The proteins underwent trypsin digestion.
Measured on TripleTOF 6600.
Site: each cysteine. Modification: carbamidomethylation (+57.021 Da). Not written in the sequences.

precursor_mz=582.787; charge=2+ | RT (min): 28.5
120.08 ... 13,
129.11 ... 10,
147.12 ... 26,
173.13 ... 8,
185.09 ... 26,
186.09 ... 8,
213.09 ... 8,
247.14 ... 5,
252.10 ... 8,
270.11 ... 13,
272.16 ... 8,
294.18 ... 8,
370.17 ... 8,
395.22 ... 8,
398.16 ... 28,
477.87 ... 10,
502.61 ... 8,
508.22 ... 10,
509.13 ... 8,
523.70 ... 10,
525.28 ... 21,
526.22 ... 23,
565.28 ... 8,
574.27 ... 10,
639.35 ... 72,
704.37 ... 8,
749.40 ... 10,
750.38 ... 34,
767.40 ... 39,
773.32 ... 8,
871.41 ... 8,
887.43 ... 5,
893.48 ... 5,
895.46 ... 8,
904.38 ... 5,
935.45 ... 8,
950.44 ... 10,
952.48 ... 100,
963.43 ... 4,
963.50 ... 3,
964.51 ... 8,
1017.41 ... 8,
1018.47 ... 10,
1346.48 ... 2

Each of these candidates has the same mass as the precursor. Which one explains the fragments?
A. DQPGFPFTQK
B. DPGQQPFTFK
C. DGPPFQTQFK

Option B.

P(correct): 99%
Peak annotations: 120.08 = imm(F), 147.12 = y1, 185.09 = a2, 186.09 = GQ internal, 213.09 = b2, 252.10 = b3-H2O, 270.11 = b3, 294.18 = y2, 395.22 = y3, 398.16 = b4, 508.22 = b5-H2O, 525.28 = y9^2, 526.22 = b5, 574.27 = parent-NH3^2, 639.35 = y5, 749.40 = y6-H2O, 750.38 = y6-NH3, 767.40 = y6, 871.41 = b8, 895.46 = y7, 935.45 = y8-NH3, 952.48 = y8, 1018.47 = b9